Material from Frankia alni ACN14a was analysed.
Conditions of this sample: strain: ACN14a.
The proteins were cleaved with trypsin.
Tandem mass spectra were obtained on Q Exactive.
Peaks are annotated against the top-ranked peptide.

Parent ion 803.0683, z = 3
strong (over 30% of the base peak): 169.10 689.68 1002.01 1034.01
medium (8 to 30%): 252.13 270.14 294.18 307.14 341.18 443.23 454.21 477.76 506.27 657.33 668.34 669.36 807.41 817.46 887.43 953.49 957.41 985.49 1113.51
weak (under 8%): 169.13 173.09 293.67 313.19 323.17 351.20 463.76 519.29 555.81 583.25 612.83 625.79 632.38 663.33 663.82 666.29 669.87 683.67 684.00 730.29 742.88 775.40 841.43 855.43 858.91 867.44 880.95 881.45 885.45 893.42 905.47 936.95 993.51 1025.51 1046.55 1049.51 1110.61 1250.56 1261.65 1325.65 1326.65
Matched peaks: 307.14 [y2 +C[Carbamidomethyl]K], 454.21 [y3 +F], 583.25 [y4 +E], 730.29 [y5 +M[Oxidation]], 957.41 [y7 +NI], 1113.51 [y9 +GV], 1250.56 [y10 +H], 625.79 [y10++], 858.91 [y15++], 887.43 [y16++ +G], 936.95 [y17++ +V], 985.49 [y18++ +P], 1034.01 [y19++ +P], 173.09 [b2 +AT], 270.14 [b3 +P], 341.18 [b4 +A], 666.29 [y5-CH4SO], 893.42 [y7-CH4SO], 1049.51 [y9-CH4SO], 855.43 [y16-CH4SO++], 953.49 [y18-CH4SO++], 1002.01 [y19-CH4SO++], 1025.51 [y19-NH3++], 252.13 [b3-H2O], 323.17 [b4-H2O], 313.19 [a4], 294.18 [int. PPV], 351.20 [int. PPVG], 519.29 [int. PAPPVG]
Call: ATPAPPVGPALGQHGVNIM[Oxidation]EFC[Carbamidomethyl]K
Probability correct: 0.99
Precursor error: +0.3 ppm
Intensity explained: 48%
Cleavages seen: 14 of 22
Protein match: Large ribosomal subunit protein uL11 (rplK, Q0RRT6)
Location: 21-43
Protein's organism: Frankia alni